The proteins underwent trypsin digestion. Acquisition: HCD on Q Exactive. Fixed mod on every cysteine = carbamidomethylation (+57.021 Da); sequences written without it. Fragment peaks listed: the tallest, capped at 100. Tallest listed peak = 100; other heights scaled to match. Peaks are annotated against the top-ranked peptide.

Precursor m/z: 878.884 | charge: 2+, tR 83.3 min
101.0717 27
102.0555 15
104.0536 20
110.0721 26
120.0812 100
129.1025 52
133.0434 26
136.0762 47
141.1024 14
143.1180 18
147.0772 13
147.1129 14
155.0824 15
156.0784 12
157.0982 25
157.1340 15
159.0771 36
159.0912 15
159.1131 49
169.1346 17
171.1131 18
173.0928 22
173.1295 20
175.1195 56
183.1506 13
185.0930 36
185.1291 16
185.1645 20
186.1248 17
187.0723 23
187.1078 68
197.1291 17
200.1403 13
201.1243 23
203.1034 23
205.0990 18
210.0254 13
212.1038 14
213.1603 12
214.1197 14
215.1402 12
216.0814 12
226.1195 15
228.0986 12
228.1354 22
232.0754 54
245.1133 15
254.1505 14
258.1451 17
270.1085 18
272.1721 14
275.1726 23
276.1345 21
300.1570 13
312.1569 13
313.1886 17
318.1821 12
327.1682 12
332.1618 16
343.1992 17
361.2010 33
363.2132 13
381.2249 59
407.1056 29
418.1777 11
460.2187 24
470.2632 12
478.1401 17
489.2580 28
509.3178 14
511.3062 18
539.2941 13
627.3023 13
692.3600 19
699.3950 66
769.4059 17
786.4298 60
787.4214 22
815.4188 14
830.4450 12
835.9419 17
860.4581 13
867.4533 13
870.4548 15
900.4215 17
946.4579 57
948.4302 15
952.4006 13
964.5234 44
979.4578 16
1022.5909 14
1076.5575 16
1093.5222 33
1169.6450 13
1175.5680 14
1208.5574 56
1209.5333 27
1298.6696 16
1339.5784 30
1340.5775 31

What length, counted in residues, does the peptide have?
It contains 14 residues.

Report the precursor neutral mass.
Neutral mass = 2 × (m/z − 1.00728) = 1755.753 Da.

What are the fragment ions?
imm. Q 101.07
imm. M 104.05
imm. F 120.08
imm. C(cam) 133.04
imm. W 159.09
a(2) 159.11
y(1) 175.12
b(2) 187.11
b(3) 258.15
y(2) 361.20
internal CMD 407.11
b(4) 418.18
internal ACMD 478.14
y(3) 489.26
y(5) 699.40
y(6)-NH3 769.41
y(6) 786.43
y(7) 946.46
y(8) 1093.52
y(9) 1208.56
y(10) 1339.58
y(10) 13C 1340.58

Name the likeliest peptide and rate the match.
SVACMDFCSPIQWR (almost certain, 99%)

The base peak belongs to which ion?
That peak, m/z 120.0812, is imm. F: the immonium ion of phenylalanine.

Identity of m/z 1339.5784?
m/z 1339.5784 represents y(10), namely the last 10 residues (MDFCSPIQWR), charge 1+.